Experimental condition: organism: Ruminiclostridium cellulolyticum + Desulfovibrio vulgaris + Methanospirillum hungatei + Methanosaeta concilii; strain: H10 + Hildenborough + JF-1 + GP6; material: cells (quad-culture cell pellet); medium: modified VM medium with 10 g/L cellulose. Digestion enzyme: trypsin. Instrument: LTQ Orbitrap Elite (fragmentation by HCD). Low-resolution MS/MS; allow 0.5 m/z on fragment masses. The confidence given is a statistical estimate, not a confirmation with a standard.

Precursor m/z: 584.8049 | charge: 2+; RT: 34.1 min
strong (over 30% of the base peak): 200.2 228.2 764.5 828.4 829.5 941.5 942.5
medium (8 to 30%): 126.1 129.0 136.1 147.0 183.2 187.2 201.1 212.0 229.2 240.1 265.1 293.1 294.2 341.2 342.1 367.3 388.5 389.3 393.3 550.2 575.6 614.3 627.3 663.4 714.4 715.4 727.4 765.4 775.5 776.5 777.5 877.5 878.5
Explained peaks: {"immonium Y": 136.1, "a(2)": 200.2, "b(2)": 228.2, "b(3)": 341.2, "y(4)": 614.3, "y(5)": 727.4, "y(6)": 828.4, "y(6)+i": 829.5, "y(7)": 941.5, "y(7)+i": 942.5}
Matches:
1) NLITLEM[Oxidation]YR 99%
Modified residues: oxidation on M7 | Elemental formula: C51H85N13O16S | Theoretical neutral mass: 1167.5958 Da | Error: -0.5 ppm | Share of listed intensity explained: 52% | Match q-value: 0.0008 | Protein: Carboxyl-terminal protease (Ccel_0290, B8I597) | Position in protein: 168-176 | Taxon: Ruminiclostridium cellulolyticum | Residues whose order the peaks leave open: N1-L2, E6-R9